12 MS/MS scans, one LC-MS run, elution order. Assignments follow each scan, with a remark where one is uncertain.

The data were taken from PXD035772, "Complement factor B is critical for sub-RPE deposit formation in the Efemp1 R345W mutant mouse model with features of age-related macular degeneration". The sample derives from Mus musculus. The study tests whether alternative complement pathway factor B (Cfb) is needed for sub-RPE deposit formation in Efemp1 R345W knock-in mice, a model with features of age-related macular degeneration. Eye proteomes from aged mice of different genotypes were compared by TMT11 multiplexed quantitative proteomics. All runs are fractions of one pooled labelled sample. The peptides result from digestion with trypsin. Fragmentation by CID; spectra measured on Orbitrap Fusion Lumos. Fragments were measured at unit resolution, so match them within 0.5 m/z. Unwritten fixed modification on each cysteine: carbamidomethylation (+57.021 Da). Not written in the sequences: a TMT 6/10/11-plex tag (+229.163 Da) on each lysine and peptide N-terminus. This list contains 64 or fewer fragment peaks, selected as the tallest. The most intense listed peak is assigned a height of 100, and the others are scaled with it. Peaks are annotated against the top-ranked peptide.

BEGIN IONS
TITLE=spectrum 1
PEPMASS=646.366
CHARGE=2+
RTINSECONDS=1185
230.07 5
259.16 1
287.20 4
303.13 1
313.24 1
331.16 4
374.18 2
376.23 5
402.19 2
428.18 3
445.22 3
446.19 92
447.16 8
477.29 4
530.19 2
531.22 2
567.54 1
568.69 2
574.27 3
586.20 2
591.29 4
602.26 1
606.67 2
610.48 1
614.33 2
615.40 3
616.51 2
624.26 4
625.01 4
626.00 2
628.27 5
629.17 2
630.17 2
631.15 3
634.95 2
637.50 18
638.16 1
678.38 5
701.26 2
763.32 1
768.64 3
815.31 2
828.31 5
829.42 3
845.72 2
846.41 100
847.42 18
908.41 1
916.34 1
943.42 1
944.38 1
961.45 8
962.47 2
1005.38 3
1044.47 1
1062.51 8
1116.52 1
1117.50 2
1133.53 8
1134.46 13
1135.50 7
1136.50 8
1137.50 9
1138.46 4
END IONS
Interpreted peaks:
ion	m/z
y6	846.41
b2	446.19
prec-H2O^2	637.50
y6 isotope	847.42
b2 isotope	447.16
y7	961.45
y4	678.38
y1	376.23
y2	477.29
b1	331.16
y3	591.29
b2-H2O	428.18
y3-NH3	574.27
b4	614.33
b6	815.31
y7 isotope	962.47
Best match: TDPASNTK
Probability: 99%
Chemical formula: C49[13C]8H96N12[15N]2O19
Monoisotopic mass: 1290.7185 Da
Bonds covered: 6 of 7
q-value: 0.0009

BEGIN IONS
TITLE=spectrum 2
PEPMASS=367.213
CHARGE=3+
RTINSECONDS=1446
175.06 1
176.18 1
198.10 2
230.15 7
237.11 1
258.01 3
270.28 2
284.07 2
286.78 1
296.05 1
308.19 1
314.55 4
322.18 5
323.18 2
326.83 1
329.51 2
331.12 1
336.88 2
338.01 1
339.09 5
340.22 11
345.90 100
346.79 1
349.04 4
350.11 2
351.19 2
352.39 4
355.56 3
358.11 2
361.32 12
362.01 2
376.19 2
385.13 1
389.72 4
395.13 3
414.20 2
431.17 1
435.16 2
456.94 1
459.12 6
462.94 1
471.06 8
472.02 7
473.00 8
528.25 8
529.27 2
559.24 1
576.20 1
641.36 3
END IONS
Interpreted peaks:
ion	m/z
prec-H2O^3	361.32
b3	528.25
y3	459.12
y2	322.18
b5^2	389.72
b4	641.36
b3 isotope	529.27
Best match: ALNLHM[Oxidation]R
Probability: 90%
Chemical formula: C44[13C]4H83N14[15N]O12S
Monoisotopic mass: 1098.6171 Da
Bonds covered: 3 of 6
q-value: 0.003

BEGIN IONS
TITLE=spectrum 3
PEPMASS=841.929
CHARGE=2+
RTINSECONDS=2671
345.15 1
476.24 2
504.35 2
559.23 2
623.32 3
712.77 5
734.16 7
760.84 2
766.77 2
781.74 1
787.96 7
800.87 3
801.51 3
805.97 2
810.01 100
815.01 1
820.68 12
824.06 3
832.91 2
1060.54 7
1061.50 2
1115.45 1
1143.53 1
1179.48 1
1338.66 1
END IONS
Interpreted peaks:
ion	m/z
y7	1060.54
b3	623.32
prec-H2O^2	832.91
b2	476.24
y7 isotope	1061.50
y2	504.35
b1	345.15
b8	1179.48
Best match: DMM[Oxidation]PQTTEQK
Probability: 80%
Could also be: DM[Oxidation]MPQTTEQK [5%]

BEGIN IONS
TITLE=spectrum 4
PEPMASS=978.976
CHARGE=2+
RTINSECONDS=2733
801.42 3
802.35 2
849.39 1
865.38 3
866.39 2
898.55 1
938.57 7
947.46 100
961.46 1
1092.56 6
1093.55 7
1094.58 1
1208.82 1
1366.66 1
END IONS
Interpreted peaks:
ion	m/z
y11	1092.56
b6	865.38
Best match: SQM[Oxidation]SADSGVSLTSASQR
Probability: 60%

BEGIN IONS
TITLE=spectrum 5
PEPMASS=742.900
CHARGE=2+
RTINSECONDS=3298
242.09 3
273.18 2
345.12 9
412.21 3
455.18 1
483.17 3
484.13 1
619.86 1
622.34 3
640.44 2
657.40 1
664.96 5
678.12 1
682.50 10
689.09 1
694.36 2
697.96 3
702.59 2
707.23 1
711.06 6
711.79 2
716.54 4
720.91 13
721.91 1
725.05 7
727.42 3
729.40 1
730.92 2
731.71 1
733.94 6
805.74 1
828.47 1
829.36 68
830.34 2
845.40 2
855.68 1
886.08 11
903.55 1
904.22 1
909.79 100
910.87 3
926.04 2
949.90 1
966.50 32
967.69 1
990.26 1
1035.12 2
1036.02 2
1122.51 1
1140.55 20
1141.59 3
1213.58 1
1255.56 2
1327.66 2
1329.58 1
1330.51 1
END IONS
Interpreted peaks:
ion	m/z
y11	1140.55
b1	345.12
prec-H2O^2	733.94
y6-H2O	622.34
y4-H2O	412.21
y11 isotope	1141.59
y7	727.42
b6	845.40
Best match: DPSQTSPLGTPR
Probability: 90%
Chemical formula: C60[13C]4H106N17[15N]O22
Monoisotopic mass: 1483.7834 Da
Bonds covered: 3 of 11
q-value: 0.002

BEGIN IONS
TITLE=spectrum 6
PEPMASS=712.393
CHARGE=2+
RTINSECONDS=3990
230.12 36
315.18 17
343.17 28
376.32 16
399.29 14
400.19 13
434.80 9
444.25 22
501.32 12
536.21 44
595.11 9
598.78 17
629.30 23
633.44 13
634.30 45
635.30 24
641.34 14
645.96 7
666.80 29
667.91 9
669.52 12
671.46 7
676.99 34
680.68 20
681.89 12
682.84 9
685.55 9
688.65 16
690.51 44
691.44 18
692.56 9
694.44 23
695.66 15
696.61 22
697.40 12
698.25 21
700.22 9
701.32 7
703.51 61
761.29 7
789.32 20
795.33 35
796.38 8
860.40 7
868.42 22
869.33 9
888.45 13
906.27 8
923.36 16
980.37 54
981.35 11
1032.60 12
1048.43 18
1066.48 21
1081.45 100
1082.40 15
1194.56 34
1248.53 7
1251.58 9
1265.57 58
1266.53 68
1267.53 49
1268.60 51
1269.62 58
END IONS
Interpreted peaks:
ion	m/z
y7	1081.45
prec-H2O^2	703.51
y6	980.37
y2	536.21
y4	795.33
b1	343.17
y3	635.30
b4	629.30
b2	444.25
b5	789.32
b7	1048.43
a1	315.18
y5	923.36
y1	376.32
y7 isotope	1082.40
b6	888.45
b3	501.32
y6 isotope	981.35
y4 isotope	796.38
y5-NH3	906.27
a6	860.40
a5	761.29
Best match: LTGQCVCK
Probability: 99%
Chemical formula: C54[13C]8H108N14[15N]2O17S2
Monoisotopic mass: 1422.7729 Da
Bonds covered: 7 of 7
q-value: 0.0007

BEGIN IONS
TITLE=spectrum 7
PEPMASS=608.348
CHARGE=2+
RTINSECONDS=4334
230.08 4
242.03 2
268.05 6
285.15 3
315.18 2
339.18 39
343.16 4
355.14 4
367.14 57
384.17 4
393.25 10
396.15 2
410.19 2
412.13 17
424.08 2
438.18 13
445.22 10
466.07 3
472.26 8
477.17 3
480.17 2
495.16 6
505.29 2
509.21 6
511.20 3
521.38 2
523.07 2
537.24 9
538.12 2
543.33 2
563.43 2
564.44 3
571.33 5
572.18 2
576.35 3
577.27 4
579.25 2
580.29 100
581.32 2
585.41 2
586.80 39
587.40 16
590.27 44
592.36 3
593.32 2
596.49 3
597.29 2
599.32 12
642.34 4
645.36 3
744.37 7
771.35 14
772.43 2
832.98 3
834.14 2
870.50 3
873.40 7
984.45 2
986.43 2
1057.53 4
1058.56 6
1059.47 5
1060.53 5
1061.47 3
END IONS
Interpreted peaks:
ion	m/z
b5	771.35
prec-H2O^2	599.32
y4	445.22
b2	472.26
y7	744.37
y8	873.40
b3	571.33
b1	343.16
b4	642.34
b6	870.50
y6	645.36
b5 isotope	772.43
a1	315.18
a3	543.33
Best match: LEVAEVNGR
Probability: 90%
Chemical formula: C49[13C]4H91N14[15N]O17
Monoisotopic mass: 1214.6822 Da
Bonds covered: 6 of 8
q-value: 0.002

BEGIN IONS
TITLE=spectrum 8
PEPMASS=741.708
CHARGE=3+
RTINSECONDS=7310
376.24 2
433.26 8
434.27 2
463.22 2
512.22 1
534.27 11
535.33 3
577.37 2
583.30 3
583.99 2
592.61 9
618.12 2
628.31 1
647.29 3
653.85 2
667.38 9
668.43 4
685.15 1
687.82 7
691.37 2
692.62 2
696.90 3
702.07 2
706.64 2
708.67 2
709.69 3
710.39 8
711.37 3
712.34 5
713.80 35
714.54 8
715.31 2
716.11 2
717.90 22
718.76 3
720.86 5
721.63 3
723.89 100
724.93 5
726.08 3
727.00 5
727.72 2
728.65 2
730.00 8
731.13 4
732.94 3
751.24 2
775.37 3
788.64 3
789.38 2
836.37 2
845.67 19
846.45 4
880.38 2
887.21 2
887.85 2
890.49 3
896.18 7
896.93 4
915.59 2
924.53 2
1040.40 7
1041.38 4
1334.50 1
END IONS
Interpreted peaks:
ion	m/z
b13^2	845.67
y3	534.27
b10^2	667.38
y9^2	592.61
y2	433.26
b7	1040.40
b7 isotope	1041.38
y3 isotope	535.33
y4	647.29
y5	775.37
y1	376.24
b4	691.37
y2 isotope	434.27
Best match: VDSCSM[Oxidation]DPPVDQLTGK
Probability: 90%
Chemical formula: C87[13C]8H157N21[15N]2O33S2
Monoisotopic mass: 2222.0965 Da
Bonds covered: 8 of 15
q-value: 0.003

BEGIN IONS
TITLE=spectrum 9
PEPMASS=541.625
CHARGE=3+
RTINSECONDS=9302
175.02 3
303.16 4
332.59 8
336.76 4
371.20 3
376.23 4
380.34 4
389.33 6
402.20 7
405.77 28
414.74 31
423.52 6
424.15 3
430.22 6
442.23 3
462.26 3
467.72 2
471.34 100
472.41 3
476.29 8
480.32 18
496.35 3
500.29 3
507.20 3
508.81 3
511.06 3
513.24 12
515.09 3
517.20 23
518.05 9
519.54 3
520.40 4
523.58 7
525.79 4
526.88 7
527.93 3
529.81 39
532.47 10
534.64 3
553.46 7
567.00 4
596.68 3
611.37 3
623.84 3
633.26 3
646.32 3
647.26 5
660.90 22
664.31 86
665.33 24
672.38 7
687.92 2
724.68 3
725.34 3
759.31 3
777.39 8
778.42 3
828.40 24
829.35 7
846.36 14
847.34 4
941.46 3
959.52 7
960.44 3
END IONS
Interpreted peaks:
ion	m/z
b7-H2O^2	471.34
y5	664.31
b6-H2O^2	414.74
y5 isotope	665.33
b6-H2O	828.40
y4	517.20
b10^2	660.90
b7^2	480.32
b6	846.36
y9-NH3^2	532.47
y4 isotope	518.05
y6	777.39
y8^2	476.29
b4	672.38
b7	959.52
b6-H2O isotope	829.35
y6^2	389.33
b2	430.22
y5-NH3	647.26
b6 isotope	847.34
y2	303.16
y5-H2O	646.32
y1	175.02
b7 isotope	960.44
y6 isotope	778.42
b7-H2O	941.46
Best match: EALESSLFDVQR
Probability: 99%
Chemical formula: C68[13C]4H116N17[15N]O24
Monoisotopic mass: 1621.8514 Da
Bonds covered: 7 of 11
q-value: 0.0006

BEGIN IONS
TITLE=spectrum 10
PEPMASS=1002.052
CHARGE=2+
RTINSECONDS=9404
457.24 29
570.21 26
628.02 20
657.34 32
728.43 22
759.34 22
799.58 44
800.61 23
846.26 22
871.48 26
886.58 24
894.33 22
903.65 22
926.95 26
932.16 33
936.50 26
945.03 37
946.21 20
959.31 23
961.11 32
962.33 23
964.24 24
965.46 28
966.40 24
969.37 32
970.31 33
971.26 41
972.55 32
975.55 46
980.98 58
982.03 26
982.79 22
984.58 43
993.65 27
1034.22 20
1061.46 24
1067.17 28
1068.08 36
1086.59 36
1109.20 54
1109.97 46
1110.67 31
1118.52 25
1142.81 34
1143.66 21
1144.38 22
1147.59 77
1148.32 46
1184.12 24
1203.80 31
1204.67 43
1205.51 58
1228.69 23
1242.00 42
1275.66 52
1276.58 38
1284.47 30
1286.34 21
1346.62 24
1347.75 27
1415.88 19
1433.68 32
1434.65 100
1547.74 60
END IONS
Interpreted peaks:
ion	m/z
y13	1275.66
b6	799.58
y12	1204.67
y13 isotope	1276.58
b9	1086.59
y15	1433.68
b4	657.34
b2	457.24
b3	570.21
b7	886.58
y14	1346.62
b6 isotope	800.61
y8	846.26
y7	759.34
b5	728.43
Best match: NIISAASLSASPTELGSR
Probability: 99%
Chemical formula: C82[13C]4H148N23[15N]O30
Monoisotopic mass: 2002.0898 Da
Bonds covered: 9 of 17
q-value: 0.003

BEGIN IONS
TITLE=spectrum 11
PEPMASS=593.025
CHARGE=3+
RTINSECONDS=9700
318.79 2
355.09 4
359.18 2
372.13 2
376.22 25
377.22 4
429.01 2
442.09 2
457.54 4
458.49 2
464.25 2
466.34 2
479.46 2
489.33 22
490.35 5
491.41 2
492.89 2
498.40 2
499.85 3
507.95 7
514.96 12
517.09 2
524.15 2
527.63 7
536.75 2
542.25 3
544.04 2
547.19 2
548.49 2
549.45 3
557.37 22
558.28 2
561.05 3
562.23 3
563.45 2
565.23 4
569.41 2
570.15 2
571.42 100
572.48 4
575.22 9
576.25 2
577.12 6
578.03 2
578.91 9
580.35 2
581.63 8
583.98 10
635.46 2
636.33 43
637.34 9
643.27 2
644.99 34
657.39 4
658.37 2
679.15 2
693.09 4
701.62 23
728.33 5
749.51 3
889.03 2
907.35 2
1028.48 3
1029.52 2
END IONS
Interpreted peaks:
ion	m/z
b9^2	571.42
y3	636.33
b10^2	644.99
y1	376.22
b11^2	701.62
y2	489.33
b8^2	514.96
y3 isotope	637.34
b5	728.33
y2 isotope	490.35
y1 isotope	377.22
b4	657.39
b8	1028.48
y4	749.51
b8 isotope	1029.52
Best match: TQVVAGENIFIK
Probability: 99%
Chemical formula: C76[13C]8H139N17[15N]2O22
Monoisotopic mass: 1776.0551 Da
Bonds covered: 6 of 11
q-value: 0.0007

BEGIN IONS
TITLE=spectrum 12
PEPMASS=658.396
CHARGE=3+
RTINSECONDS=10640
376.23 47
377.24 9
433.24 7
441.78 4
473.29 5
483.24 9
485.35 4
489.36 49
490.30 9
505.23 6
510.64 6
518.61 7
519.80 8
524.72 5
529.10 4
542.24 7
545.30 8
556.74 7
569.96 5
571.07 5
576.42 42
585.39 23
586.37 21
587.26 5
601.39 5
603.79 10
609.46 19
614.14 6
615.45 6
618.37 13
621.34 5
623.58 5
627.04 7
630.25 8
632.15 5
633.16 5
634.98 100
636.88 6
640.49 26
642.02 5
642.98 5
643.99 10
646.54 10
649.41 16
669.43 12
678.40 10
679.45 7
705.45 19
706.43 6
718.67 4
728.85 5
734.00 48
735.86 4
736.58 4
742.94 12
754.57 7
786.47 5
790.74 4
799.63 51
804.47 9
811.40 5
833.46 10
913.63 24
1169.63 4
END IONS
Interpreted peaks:
ion	m/z
b11^2	634.98
b14^2	799.63
y2	489.36
b13-H2O^2	734.00
y1	376.23
b10-H2O^2	576.42
b10^2	585.39
y4	705.45
y3	618.37
b12-H2O^2	669.43
b13^2	742.94
b12^2	678.40
y5	804.47
y2 isotope	490.30
y1 isotope	377.24
b3-H2O	483.24
b9-H2O^2	519.80
b6	754.57
y4 isotope	706.43
y5-H2O	786.47
a3	473.29
b8^2	485.35
b10	1169.63
b7^2	441.78
Best match: TLGGPVQSSLVSELK
Probability: 99%
Chemical formula: C82[13C]8H155N19[15N]2O27
Monoisotopic mass: 1972.1610 Da
Bonds covered: 8 of 14
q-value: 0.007